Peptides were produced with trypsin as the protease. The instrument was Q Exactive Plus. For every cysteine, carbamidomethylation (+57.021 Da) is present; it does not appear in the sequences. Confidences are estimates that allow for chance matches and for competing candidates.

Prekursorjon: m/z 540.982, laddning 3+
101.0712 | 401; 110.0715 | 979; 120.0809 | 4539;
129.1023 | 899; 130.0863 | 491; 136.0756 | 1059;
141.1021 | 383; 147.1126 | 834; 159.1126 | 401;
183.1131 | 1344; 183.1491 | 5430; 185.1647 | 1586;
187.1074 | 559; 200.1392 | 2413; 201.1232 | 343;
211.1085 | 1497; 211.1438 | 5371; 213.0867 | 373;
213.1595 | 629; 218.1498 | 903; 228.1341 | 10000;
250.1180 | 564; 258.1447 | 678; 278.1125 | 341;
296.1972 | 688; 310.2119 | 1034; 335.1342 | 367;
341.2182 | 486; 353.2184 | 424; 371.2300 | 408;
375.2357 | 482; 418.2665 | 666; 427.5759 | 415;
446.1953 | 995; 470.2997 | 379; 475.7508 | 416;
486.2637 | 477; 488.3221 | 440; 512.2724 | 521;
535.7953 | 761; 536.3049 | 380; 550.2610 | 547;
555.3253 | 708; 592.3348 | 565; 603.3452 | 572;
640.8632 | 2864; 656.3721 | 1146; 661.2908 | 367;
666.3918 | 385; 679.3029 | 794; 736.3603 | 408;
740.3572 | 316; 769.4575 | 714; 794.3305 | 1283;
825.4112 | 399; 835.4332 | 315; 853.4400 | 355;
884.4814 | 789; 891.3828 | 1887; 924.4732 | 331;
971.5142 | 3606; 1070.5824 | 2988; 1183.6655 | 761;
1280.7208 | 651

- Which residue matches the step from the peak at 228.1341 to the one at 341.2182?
  It works out to 113.0841, which fits leucine or isoleucine (L/I) (residue mass 113.0841).

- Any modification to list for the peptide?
  None.

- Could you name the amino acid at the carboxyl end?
  Residue: lysine (K).

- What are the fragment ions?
  imm(H) = 110.0715 | y1-H2O = 129.1023 | y1-NH3 = 130.0863 | y1 = 147.1126 | internal VS-CO = 159.1126 | internal IP-CO = 183.1491 | internal LV-CO = 185.1647 | internal VS = 187.1074 | a2 = 200.1392 | y2-NH3 = 201.1232 | b2-NH3 = 211.1085 | internal IP = 211.1438 | internal LV = 213.1595 | y2 = 218.1498 | b2 = 228.1341 | internal PLV = 310.2119 | b3 = 341.2182 | y4 = 418.2665 | y12^3+ = 427.5759 | y9^2+ = 486.2637 | internal PLVSD = 512.2724 | y10^2+ = 535.7953 | y5 = 555.3253 | y11^2+ = 592.3348 | y12^2+ = 640.8632 | y6 = 656.3721 | y7 = 769.4575 | y8 = 884.4814 | y9 = 971.5142 | y10 = 1070.5824 | y11 = 1183.6655 | y12 = 1280.7208

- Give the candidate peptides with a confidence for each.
  INIPLVSDITHSIAK, probability 0.99